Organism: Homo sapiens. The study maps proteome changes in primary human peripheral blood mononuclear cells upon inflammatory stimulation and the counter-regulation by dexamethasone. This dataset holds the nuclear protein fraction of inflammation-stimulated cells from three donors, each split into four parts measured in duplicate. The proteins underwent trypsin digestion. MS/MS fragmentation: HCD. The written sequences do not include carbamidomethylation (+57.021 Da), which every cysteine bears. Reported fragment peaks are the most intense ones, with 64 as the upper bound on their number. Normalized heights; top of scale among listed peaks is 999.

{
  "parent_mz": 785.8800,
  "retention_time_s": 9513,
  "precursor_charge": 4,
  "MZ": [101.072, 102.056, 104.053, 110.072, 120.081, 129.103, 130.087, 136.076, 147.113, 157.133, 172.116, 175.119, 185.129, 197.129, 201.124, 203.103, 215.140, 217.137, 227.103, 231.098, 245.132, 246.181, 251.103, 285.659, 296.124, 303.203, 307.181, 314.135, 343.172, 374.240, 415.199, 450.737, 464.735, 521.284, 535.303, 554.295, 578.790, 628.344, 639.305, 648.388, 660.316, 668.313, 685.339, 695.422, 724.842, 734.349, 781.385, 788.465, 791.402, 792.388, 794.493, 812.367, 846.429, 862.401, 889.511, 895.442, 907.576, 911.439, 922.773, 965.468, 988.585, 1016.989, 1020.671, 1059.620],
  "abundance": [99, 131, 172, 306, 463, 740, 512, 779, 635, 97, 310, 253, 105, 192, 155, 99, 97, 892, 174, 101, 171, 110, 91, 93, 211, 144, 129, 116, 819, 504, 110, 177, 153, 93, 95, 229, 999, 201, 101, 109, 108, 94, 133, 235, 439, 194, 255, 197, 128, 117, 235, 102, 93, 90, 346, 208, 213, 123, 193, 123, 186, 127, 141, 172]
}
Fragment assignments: [(147.113, "y(1)+ +K"), (246.181, "y(2)+ +V"), (303.203, "y(3)+ +G"), (374.240, "y(4)+ +A"), (554.295, "y(10)++"), (846.429, "y(15)++"), (285.659, "b(5)++"), (685.339, "b(6)+ +D"), (343.172, "b(6)++"), (415.199, "b(8)++ +GS"), (464.735, "b(9)++ +V"), (578.790, "b(11)++ +ID"), (660.316, "b(12)++ +Y"), (724.842, "b(13)++ +E"), (781.385, "b(14)++ +L"), (895.442, "b(16)++ +ID"), (1016.989, "b(18)++ +QD"), (792.388, "b(21)+++ +ARD"), (922.773, "b(24)+++ +LYD"), (965.468, "b(26)+++ +AG"), (129.103, "y(1)-H2O+"), (130.087, "y(1)-NH3+"), (668.313, "b(6)-NH3+"), (812.367, "b(8)-NH3+"), (911.439, "b(9)-NH3+"), (101.072, "imm(Q)"), (102.056, "imm(E)"), (136.076, "imm(Y)")]
ID: GRRAEDGSVIDYELIDQDARDLYDAGVK picked at isotope +1, 90%
PTMs: none; Elemental formula: C133H211N39O49; Intensity explained: 54%; From protein: Annexin A2 (ANXA2, P07355); Location: 177-204; Organism: Homo sapiens; Observed mass: 3139.491 Da (M+1 peak); Residues whose order the peaks leave open: G1-E5, G7-S8, I10-D11, I15-D16, Q17-D18, A19-D21, L22-D24